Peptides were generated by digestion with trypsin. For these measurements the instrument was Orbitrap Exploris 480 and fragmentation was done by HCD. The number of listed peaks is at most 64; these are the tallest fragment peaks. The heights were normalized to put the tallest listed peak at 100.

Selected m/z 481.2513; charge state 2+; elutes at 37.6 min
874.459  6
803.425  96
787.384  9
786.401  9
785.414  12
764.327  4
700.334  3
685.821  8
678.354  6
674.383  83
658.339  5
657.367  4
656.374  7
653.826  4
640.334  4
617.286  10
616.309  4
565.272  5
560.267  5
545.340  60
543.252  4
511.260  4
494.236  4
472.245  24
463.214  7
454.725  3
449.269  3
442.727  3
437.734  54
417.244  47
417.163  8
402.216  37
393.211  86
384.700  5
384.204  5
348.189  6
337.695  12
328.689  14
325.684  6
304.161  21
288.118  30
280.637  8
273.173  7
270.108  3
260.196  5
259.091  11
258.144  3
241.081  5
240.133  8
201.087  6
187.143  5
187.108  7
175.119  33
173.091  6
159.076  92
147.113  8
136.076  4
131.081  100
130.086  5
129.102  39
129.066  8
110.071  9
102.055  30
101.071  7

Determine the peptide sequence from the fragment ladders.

Precursor m/z = 481.2513, charge = 2+, neutral mass = 960.488 Da.

Series: y; read from: C-terminus; start: water plus a proton (19.018):
y1 175.119: +156.101 = R
y2 304.161: +129.042 = E
y3 417.244: +113.083 = L/I
y4 545.340: +128.096 = K
y5 674.383: +129.043 = E
y6 803.425: +129.042 = E
y7 874.459: +71.034 = A
From the last y ion to the intact peptide (MH+): 87.04 = S

With a proton (1.007) as the starting point, the b ladder from the N-terminus reads:
b2 159.076: +158.069 = perhaps A + S, or G + T (order unknown)
b3 288.118: +129.042 = E
b4 417.163: +129.045 = E
b6 658.339: +241.176 = perhaps K + L/I (order unknown)
b7 787.384: +129.045 = E
Taking water and the last b ion from MH+ leaves 156.10 = R

The matched peptide reads SAEEKIER and has a calculated mass of 960.488 Da. The ladders do not distinguish L from I.

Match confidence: confident, 99%
Annotated peaks: 131.081 = a2, 803.425 = y6, 159.076 = b2, 393.211 = y6-H2O(2+), 674.383 = y5, 545.340 = y4, 437.734 = y7(2+), 417.244 = y3, 402.216 = y6(2+), 175.119 = y1, 102.055 = imm(E), 288.118 = b3, 472.245 = precursor-H2O(2+), 304.161 = y2, 328.689 = y5-H2O(2+), 337.695 = y5(2+), 785.414 = y6-H2O, 259.091 = internal EE, 786.401 = y6-NH3, 787.384 = b7, 417.163 = b4, 240.133 = internal EK-H2O, 656.374 = y5-H2O, 273.173 = y4(2+), 173.091 = internal AE-CO, 201.087 = internal AE, 874.459 = y7, 658.339 = b6, 241.081 = internal EE-H2O, 640.334 = b6-H2O, 258.144 = internal EK, 270.108 = b3-H2O